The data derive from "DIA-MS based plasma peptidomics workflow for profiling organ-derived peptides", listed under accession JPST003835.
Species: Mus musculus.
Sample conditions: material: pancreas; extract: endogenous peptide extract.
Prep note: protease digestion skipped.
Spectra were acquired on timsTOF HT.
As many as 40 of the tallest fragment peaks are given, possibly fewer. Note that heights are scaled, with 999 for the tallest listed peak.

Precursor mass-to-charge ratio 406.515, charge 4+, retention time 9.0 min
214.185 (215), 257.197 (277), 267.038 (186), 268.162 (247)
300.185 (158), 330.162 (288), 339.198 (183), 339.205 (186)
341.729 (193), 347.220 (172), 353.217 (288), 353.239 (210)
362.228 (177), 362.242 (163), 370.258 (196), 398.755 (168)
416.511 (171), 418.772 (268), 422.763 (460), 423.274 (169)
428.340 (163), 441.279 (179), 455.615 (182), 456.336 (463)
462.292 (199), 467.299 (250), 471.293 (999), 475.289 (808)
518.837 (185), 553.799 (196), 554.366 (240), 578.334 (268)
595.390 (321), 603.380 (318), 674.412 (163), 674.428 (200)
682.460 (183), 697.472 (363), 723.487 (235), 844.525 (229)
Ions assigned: 475.289 is y4; 603.380 is y5 +K; 674.412 is y6 +A; 844.525 is y8 +GI; 422.763 is y8^2; 471.293 is y9^2 +P; 441.279 is b4; 682.460 is b6 +KL; 341.729 is b6^2; 418.772 is b8^2 +PG; 330.162 is y3-17; 462.292 is y9-18^2; 518.837 is y10-18^2; 353.217 is b3-17; 423.274 is b4-18; 257.197 is int. KK; 467.299 is int. PGIAK; 595.390 is int. PGIAKK
Assignment: KIQAKLPGIAKKKAE (almost certain, 99%)
Modified residues: none
Share of listed intensity explained: 55%
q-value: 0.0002
Source protein: Reticulon-3 (Rtn3, Q9ES97)
Taxon: Mus musculus